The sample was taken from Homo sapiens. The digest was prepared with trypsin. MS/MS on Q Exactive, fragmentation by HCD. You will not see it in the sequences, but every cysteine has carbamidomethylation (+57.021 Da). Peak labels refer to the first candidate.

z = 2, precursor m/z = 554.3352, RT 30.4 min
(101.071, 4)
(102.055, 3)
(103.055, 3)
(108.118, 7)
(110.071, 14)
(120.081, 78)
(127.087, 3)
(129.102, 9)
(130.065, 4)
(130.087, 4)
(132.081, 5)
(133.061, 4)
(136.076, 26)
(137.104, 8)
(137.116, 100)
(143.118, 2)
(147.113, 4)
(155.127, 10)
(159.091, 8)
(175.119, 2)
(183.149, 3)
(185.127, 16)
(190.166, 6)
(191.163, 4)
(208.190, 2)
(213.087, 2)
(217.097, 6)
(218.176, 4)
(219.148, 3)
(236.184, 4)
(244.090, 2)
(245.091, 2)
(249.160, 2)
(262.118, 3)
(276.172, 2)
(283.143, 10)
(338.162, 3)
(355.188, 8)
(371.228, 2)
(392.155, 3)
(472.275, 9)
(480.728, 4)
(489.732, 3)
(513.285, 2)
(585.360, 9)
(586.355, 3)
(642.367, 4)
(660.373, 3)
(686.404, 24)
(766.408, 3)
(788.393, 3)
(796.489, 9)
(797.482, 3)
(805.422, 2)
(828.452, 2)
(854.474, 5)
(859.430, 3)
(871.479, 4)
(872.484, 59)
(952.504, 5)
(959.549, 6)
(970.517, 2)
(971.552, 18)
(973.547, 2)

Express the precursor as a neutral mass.
(m/z − 1.00728) × 2 = 1106.656 Da.

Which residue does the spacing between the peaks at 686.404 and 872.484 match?
Spacing 186.080 -> tryptophan (W), residue mass 186.079.

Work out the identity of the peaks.
185.127	y1
371.228	y3
472.275	y4
585.360	y5
686.404	y6
872.484	y7
971.552	y8
236.184	b2
854.474	y7-H2O
218.176	b2-H2O
208.190	a2
159.091	W immonium

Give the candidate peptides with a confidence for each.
{"K(+8)VWTITSVR(+10)": 0.99}

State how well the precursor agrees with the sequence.
Referenced to the computed m/z of 554.3356, the error is -0.8 ppm.

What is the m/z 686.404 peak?
The ion observed at m/z 686.404 is y6. It represents the last 6 residues (TITSVR), charge 1+.